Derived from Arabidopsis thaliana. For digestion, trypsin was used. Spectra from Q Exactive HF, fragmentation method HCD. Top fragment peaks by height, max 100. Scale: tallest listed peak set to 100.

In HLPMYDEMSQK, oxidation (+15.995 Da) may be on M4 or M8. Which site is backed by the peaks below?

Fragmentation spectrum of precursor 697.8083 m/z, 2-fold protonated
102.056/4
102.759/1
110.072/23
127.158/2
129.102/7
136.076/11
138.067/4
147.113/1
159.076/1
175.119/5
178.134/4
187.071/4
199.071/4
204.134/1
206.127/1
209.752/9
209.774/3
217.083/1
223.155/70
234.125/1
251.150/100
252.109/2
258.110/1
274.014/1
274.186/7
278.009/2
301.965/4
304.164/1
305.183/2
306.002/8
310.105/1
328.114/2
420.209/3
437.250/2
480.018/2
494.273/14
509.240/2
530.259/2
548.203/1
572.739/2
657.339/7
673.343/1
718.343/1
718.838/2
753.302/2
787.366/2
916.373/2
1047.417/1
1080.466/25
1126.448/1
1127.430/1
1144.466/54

Result: site M8, HLPMYDEM[Oxidation]SQK. The assignment to M8 agrees with y4 at 509.240, y6 at 753.302 and y7 at 916.373, while the assignment to M4 does not.

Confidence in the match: high, 99%
Explained peaks: 102.056 is immonium E | 110.072 is immonium H | 129.102 is y1-H2O | 136.076 is immonium Y | 147.113 is y1 | 223.155 is a2 | 251.150 is b2 | 509.240 is y4 | 572.739 is y9^2 | 753.302 is y6 | 916.373 is y7 | 1047.417 is y8 | 1080.466 is y9-CH4SO | 1126.448 is y9-H2O | 1127.430 is y9-NH3 | 1144.466 is y9